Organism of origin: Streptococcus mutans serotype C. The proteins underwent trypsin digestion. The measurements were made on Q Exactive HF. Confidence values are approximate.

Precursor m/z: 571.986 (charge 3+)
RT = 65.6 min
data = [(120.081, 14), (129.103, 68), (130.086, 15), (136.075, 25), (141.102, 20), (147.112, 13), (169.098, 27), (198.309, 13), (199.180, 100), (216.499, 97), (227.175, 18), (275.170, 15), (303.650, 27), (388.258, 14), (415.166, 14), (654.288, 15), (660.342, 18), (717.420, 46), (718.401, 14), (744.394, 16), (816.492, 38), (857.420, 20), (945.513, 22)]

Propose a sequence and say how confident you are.
IIPAMDKEVSLELQK
Confidence: high

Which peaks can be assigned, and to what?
{"y1-H2O": 129.103, "y1-NH3": 130.086, "int. PA-CO": 141.102, "y1": 147.112, "int. PA": 169.098, "a2": 199.180, "b2": 227.175, "y2": 275.170, "y3": 388.258, "int. PAMD": 415.166, "y11++": 660.342, "y6": 717.420, "y13++": 744.394, "y7": 816.492, "y8": 945.513}